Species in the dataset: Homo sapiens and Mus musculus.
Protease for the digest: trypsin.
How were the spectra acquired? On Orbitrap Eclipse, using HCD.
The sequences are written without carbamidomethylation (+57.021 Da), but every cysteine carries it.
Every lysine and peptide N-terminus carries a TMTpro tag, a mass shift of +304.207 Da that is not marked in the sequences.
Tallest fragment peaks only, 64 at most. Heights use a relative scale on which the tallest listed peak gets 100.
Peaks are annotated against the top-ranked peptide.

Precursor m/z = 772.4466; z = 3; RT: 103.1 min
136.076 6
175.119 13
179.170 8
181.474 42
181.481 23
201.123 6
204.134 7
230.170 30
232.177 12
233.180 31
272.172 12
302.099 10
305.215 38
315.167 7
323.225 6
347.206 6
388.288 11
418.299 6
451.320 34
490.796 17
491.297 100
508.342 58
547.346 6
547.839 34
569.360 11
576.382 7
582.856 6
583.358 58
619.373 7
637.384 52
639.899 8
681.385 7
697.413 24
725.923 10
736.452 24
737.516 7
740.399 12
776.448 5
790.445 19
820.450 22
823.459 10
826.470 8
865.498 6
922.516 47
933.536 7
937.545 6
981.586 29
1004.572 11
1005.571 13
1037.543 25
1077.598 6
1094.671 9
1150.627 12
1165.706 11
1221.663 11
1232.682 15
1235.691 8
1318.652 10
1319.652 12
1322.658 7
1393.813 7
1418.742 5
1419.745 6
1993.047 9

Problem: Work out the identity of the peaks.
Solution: y1 (451.320); y2 (508.342); y3 (637.384); y4 (736.452); y5 (865.498); y6 (922.516); y7 (1037.543); y8 (1150.627); y9 (1221.663); b1 (737.516); b3 (981.586); b3(2+) (491.297); b4 (1094.671); b4(2+) (547.839); b5 (1165.706); b5(2+) (583.358); b6(2+) (639.899); b7 (1393.813); b7(2+) (697.413); b8(2+) (725.923); b9(2+) (790.445); y3-18 (619.373); N(deam)GE internal (302.099); tag ion (305.215)

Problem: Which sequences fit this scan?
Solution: KEDIAIN(deam)GEVEGK
Reliability: 99%

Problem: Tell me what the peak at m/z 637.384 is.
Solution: The ion at m/z 637.384 is y3, corresponding to the last 3 residues (EGK), charge 1+.

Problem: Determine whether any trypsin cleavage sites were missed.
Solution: 1 altogether: after K1.